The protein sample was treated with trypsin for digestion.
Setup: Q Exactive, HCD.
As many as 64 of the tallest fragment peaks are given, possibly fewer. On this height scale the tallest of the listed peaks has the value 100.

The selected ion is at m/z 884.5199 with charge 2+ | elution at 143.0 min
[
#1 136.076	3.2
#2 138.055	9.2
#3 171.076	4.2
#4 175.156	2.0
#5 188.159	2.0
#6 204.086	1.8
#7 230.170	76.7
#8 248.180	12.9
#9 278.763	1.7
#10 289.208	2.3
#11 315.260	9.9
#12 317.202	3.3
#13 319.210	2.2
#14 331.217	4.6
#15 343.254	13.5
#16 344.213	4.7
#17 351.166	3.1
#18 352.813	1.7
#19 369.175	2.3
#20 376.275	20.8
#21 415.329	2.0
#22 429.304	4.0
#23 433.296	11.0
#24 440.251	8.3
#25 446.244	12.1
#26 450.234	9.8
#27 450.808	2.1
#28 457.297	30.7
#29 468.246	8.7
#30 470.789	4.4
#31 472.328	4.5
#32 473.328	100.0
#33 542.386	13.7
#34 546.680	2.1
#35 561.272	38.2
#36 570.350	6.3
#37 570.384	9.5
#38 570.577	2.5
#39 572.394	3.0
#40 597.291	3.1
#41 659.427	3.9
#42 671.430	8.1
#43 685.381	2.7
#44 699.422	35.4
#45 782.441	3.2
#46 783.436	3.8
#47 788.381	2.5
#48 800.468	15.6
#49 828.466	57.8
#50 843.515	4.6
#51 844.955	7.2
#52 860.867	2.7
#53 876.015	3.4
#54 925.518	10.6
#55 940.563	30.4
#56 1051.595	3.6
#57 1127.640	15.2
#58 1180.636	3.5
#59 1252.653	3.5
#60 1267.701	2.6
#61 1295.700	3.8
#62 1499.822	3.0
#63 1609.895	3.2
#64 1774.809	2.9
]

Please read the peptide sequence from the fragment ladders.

The precursor m/z of 884.5199 at charge 2+ translates to a neutral mass of 1767.025 Da.

From the C-terminus, the y series, with water plus one proton (19.018) as its origin:
y1 376.275: +357.257 = K(+229.16)
y2 473.328: +97.053 = P
y3 572.394: +99.066 = V
y4 659.427: +87.033 = S
y6 843.515: +184.088 = maybe P + S; order not shown
y7 940.563: +97.048 = P
Beyond the last y ion, up to the whole peptide (MH+): 827.47 = unidentified residues

For the b series, read from the N-terminus and start from a proton (1.007):
b1 343.254: +342.247 = L/I with the terminal +229.16
b2 457.297: +114.043 = N
b3 570.384: +113.087 = L/I
b4 699.422: +129.038 = E
b5 828.466: +129.044 = E
b6 925.518: +97.052 = P
b? 1295.700: +370.182 = unidentified residues
Last b -> MH+ - H2O (whole peptide): 454.32 = maybe K(+229.16) + P; order not shown

The steps fix [TMT6plex]-LNLEEP<184.088>SVPK[TMT6plex], where a mass stands for residues that they leave open. Any L could be I.

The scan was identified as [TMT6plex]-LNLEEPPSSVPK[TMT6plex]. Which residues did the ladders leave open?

184.088 = PS (calculated 184.085)
Its calculated mass is 1767.018 Da, and the precursor gives 1767.025.

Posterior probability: 0.99
Ions assigned: 376.275 y1, 473.328 y2, 572.394 y3, 659.427 y4, 843.515 y6, 940.563 y7, 470.789 y7++, 343.254 b1, 457.297 b2, 570.384 b3, 699.422 b4, 828.466 b5, 925.518 b6, 1295.700 b10, 1051.595 y8-H2O, 1180.636 y9-H2O, 315.260 a1, 429.304 a2, 542.386 a3, 671.430 a4, 800.468 a5, 1267.701 a10, 369.175 internal PPSS, 468.246 internal PPSSV, 230.170 whole tag